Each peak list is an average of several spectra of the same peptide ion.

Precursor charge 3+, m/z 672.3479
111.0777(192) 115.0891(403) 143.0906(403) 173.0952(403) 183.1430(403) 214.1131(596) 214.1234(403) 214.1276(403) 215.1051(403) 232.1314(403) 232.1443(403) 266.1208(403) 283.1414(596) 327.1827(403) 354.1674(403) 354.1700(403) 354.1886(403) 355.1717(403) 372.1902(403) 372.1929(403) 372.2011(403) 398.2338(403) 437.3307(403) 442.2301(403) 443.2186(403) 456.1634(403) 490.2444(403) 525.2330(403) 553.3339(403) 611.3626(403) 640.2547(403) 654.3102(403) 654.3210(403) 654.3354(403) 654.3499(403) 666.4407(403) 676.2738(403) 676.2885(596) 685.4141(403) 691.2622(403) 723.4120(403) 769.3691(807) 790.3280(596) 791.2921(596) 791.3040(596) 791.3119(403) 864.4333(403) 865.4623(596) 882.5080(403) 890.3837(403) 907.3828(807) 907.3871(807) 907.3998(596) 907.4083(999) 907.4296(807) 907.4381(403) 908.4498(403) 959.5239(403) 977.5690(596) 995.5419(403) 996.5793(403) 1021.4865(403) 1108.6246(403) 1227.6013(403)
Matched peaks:
y2 232.1314
y9 907.3998
b3 214.1234
b5 372.1902
b6 443.2186
b9 769.3691
b11 995.5419
b12 1108.6246
y2-H2O 214.1131
y2-NH3 215.1051
y9-NH3 890.3837
b4-H2O 283.1414
b5-H2O 354.1700
b8-H2O 654.3210
b10-H2O 864.4333
b10-NH3 865.4623
b11-H2O 977.5690
a2 115.0891
Possible peptides:
1. AAASAATQPLLLPSSTSTDNV (very likely, 90%)
PTMs: none
Monoisotopic mass: 2014.0219 Da
Bond coverage: 7 of 20
Order not shown by the fragments: S4-A5, T7-P9, P13-D19, N20-V21

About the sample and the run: The sample analysed here came from Zea mays. Fragmentation | CID.